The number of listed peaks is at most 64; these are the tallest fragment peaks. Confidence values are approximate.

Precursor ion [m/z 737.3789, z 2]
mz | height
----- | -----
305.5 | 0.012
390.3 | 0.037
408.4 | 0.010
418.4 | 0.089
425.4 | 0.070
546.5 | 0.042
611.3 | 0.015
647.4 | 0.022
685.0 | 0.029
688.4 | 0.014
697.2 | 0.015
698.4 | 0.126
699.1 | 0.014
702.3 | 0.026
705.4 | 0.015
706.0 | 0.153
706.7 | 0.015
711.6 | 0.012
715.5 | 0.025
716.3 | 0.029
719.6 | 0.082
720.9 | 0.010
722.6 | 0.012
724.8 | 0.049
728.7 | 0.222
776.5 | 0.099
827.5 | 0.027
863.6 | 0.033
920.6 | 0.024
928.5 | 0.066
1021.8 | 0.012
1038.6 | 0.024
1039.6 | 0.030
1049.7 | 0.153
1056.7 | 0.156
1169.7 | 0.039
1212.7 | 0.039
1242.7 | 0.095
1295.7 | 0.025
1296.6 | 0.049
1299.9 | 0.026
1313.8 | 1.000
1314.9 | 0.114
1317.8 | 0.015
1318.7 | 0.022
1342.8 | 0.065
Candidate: (tmtpro)-LQTESGEYSR
P(correct): 0.99
PTMs: a TMTpro tag on the N-terminus | Chemical formula: C56[13C]7H101N15[15N]2O23 | Monoisotopic mass: 1472.7432 Da | Error: +0.0 ppm | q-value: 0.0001 | Measured neutral mass: 1472.743 Da
Peak assignments: y3 (425.4) | y6 (698.4) | y7 (827.5) | y8 (928.5) | y9 (1056.7) | b1 (418.4) | b2 (546.5) | b3 (647.4) | b4 (776.5) | b5 (863.6) | b6 (920.6) | b7 (1049.7) | b8 (1212.7) | b9 (1299.9) | y9-H2O (1038.6) | y9-NH3 (1039.6) | a1 (390.3) | prec-H2O²⁺ (728.7)

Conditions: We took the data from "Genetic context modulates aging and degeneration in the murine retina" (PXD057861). Source species: Mus musculus. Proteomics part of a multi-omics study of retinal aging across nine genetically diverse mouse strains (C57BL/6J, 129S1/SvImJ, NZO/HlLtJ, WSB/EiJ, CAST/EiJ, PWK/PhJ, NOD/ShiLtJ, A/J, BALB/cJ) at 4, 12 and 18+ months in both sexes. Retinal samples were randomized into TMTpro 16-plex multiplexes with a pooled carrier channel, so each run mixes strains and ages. Sample details: material: retina; mixed conditions: nine mouse strains at 4, 12 and 18 months, both sexes, plus pooled carrier channel. Protein digestion was performed with trypsin. Measured on Orbitrap Eclipse (CID). Expect fragment mass errors of up to 0.5 m/z.